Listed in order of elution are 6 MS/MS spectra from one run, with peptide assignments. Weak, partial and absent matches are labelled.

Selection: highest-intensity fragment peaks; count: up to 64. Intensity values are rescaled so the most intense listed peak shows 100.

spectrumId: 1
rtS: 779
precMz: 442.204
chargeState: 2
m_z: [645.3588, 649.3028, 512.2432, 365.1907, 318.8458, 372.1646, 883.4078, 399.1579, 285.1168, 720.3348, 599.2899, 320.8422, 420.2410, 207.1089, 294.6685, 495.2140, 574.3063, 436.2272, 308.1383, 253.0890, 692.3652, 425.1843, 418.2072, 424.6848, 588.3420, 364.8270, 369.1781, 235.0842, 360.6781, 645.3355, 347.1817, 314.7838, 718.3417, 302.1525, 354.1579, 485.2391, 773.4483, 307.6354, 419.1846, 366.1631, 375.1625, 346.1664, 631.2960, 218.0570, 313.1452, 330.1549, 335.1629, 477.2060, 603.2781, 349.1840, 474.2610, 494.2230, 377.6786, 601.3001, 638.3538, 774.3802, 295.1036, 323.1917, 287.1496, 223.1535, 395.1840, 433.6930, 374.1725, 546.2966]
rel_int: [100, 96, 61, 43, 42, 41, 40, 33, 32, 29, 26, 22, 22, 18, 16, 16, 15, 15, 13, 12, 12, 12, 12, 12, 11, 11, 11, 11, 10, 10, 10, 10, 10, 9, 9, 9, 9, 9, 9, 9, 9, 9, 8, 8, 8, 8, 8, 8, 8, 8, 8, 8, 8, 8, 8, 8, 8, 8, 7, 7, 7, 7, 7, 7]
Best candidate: no reliable match

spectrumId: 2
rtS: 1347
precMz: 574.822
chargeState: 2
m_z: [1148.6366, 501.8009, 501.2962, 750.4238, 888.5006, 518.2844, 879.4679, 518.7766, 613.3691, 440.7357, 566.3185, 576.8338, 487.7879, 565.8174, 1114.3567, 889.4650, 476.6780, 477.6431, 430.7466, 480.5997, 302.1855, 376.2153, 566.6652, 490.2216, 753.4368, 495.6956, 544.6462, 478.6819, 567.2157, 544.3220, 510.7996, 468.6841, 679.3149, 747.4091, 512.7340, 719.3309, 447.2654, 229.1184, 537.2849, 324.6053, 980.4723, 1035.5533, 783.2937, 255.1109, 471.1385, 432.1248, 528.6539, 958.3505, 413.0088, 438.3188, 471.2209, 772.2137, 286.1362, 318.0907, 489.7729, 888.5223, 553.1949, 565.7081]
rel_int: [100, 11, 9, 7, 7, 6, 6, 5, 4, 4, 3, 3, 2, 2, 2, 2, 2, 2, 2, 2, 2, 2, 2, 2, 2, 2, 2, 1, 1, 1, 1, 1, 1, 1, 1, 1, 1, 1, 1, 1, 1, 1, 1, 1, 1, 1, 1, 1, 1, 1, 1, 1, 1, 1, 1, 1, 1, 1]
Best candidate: no reliable match

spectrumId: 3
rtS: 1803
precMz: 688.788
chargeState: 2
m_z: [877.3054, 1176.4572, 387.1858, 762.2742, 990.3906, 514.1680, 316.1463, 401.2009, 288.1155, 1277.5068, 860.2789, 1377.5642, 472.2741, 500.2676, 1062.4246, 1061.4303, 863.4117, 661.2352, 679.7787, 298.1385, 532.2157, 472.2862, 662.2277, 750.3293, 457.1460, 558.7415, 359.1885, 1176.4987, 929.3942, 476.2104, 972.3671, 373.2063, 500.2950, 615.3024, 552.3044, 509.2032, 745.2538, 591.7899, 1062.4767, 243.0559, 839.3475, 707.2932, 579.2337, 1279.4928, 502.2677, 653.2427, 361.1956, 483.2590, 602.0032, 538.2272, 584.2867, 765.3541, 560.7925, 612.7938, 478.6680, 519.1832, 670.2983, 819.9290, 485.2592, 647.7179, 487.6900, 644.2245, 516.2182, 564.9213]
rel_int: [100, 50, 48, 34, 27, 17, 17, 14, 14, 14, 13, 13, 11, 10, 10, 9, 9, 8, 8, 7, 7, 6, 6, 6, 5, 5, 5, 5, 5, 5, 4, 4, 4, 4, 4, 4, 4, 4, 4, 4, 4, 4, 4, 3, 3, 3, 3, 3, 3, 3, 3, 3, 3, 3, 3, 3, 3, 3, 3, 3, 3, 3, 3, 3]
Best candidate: no peptide assigned

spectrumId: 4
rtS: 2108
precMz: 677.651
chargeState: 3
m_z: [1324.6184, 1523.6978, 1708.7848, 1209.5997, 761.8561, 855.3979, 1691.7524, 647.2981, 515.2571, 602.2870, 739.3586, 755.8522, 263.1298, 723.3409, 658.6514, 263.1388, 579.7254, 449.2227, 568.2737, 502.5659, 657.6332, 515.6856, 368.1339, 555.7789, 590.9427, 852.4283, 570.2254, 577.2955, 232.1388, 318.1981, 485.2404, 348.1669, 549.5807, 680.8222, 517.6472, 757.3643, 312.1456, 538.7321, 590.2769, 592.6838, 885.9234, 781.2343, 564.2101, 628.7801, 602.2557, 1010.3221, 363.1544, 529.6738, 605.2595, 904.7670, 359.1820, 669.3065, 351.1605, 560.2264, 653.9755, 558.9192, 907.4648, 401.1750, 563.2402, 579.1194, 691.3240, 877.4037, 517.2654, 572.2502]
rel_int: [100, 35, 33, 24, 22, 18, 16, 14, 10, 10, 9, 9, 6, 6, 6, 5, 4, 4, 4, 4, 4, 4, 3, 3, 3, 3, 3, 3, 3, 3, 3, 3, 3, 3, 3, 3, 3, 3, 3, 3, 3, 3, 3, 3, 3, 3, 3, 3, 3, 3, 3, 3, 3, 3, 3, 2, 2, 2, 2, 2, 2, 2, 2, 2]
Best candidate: none found

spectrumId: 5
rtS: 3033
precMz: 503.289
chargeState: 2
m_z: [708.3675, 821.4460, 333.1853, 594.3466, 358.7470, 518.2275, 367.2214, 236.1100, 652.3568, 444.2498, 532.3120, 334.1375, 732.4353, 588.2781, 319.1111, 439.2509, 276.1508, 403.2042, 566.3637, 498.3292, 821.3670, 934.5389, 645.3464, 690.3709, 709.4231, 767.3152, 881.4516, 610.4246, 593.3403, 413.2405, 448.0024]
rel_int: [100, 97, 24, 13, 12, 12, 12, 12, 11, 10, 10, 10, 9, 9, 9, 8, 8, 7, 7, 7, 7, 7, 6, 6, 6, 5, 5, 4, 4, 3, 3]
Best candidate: no reliable match

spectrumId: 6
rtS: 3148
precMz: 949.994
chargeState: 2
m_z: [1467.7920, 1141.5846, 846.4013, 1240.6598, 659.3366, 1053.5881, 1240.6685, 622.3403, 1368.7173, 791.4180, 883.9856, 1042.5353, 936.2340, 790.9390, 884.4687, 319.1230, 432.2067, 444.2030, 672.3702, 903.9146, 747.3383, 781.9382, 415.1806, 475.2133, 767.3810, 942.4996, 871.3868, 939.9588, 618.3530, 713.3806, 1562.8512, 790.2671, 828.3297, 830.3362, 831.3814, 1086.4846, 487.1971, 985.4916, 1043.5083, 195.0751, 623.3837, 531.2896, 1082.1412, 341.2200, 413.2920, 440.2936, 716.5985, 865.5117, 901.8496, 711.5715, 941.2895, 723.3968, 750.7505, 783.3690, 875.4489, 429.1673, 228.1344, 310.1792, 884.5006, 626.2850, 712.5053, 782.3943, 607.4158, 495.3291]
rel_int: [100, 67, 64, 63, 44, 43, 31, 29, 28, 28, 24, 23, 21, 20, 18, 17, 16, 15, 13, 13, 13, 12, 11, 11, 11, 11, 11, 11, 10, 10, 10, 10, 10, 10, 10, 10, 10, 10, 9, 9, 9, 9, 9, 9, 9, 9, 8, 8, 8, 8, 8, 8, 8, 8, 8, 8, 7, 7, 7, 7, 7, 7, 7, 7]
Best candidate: unknown

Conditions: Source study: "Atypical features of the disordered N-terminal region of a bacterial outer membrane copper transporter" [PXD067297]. The sample was taken from Caulobacter vibrioides NA1000. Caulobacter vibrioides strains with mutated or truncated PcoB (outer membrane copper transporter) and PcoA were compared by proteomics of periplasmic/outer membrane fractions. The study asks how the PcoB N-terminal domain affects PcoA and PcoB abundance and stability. Sample conditions: strain: NA1000; medium: PYE. Digestion was done with trypsin. Instrument of acquisition: timsTOF Pro.